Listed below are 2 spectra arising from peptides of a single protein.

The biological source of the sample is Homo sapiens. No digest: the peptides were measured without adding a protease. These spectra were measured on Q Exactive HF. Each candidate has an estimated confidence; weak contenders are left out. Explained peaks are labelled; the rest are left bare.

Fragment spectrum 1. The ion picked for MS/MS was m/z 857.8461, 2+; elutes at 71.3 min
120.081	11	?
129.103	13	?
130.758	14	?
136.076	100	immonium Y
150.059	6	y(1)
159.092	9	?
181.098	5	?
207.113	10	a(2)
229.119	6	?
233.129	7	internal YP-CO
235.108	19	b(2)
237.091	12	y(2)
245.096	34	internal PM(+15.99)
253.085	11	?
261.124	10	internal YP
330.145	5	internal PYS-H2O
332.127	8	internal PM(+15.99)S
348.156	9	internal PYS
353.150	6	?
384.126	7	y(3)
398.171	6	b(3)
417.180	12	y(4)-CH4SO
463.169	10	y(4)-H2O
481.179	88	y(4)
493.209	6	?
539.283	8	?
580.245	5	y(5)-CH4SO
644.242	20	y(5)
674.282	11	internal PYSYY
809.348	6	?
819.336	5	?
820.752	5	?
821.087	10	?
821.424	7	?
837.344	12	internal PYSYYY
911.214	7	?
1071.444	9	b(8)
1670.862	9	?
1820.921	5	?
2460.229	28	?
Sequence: YAYPYSYYYPM(+15.99)SM
Confidence: highly likely
Runners-up: YAYPYSYYYPMSM(+15.99) (less likely)
The peaks do not settle the modification site.

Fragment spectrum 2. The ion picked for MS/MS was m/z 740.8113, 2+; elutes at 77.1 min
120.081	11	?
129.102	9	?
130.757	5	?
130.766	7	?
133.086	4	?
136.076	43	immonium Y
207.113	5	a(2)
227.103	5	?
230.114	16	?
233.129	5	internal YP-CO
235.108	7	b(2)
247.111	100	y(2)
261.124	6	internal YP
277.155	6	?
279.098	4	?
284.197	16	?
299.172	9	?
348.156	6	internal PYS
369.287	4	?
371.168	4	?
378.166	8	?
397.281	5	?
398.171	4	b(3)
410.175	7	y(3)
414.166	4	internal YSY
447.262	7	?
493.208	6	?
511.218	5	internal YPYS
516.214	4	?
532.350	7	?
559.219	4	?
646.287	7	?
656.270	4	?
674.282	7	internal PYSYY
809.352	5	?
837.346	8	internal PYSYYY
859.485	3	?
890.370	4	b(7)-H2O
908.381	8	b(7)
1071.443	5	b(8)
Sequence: YAYPYSYYYPM
Confidence: almost certain

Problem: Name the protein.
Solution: Leukocyte receptor cluster member 8 (LENG8, Q96PV6).

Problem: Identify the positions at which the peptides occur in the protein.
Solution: YAYPYSYYYPM (95-105), YAYPYSYYYPMSM (95-107).

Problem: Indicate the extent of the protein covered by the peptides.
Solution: covered=13; length=800 residues; coverage=2%